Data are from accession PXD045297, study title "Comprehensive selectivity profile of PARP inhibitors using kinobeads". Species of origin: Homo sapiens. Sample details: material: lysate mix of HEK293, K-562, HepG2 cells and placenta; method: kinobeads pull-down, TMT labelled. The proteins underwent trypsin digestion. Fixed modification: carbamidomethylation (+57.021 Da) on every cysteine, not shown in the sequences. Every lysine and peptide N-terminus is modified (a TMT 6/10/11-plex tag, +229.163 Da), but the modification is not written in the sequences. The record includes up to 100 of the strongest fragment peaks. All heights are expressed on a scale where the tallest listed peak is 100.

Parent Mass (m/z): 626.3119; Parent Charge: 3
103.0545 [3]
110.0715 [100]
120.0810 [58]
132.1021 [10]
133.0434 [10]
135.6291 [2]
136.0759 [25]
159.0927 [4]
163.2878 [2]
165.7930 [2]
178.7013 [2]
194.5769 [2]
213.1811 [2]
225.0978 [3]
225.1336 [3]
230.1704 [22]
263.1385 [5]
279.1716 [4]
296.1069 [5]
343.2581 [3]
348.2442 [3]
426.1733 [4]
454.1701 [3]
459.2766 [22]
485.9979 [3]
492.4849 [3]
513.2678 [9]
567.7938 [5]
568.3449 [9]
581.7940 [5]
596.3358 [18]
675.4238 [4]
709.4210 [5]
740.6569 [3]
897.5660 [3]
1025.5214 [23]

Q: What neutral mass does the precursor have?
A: With 1.00728 as the proton mass, (m/z − 1.00728) × 3 = 1875.914 Da.

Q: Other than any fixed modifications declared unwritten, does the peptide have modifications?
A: No reportable modification.

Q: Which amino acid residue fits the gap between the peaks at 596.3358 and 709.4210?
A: Subtraction gives 113.0852, which matches the residue mass of leucine or isoleucine (L/I) (113.0841).

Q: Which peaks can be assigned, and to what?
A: 132.1021 y1 | 279.1716 y2 | 459.2766 b2 | 596.3358 b3 | 709.4210 b4 | 1025.5214 b7 | 513.2678 b7++ | 581.7940 b8++ | 568.3449 a3 | 454.1701 int(SNDH) | 110.0715 immonium H | 120.0810 immonium F | 133.0434 immonium C(cam) | 136.0759 immonium Y | 230.1704 tag ion

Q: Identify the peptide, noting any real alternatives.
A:
1) TQHLSNDHICYFL: 99%

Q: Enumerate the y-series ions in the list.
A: y1 and y2.

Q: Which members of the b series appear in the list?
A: b2, b3, b4, b7 and b8.